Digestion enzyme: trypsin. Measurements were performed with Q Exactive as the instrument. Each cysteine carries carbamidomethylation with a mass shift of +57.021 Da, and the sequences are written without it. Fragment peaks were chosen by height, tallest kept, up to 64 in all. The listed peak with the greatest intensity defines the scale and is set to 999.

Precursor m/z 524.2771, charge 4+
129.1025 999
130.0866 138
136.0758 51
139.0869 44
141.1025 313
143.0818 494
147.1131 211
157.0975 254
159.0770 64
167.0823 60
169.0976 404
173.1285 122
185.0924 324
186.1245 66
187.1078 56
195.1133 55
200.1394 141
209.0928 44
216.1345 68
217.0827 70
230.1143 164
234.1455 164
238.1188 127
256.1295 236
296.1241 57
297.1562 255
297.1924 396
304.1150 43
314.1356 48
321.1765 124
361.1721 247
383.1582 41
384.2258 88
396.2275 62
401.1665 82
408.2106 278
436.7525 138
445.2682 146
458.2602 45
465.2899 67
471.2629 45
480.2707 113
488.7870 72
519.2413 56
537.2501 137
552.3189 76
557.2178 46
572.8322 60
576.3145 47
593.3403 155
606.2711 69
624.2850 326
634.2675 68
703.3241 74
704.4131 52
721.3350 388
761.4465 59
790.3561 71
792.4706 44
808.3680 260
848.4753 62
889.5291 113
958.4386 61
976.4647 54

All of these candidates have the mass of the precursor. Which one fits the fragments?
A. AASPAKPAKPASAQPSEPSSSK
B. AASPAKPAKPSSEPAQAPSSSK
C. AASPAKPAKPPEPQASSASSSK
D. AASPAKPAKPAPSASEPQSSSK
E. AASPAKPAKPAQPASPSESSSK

E, which is AASPAKPAKPAQPASPSESSSK.

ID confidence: 0.99
Interpreted peaks: y1-H2O (129.1025); y1-NH3 (130.0866); b2 (143.0818); y1 (147.1131); y2-H2O (216.1345); b3 (230.1143); y2 (234.1455); int(ASP-H2O) (238.1188); int(ASP) (256.1295); int(PSE-H2O) (296.1241); int(PAQ) (297.1562); int(PAK) (297.1924); int(SES) (304.1150); int(PSE) (314.1356); y3 (321.1765); y7^2 (361.1721); int(SPAK) (384.2258); int(SPSE) (401.1665); y4 (408.2106); y5-H2O (519.2413); y5 (537.2501); int(PAKPAQ) (593.3403); y6-H2O (606.2711); y6 (624.2850); y7-H2O (703.3241); y7 (721.3350); y8-H2O (790.3561); y8 (808.3680); y10 (976.4647)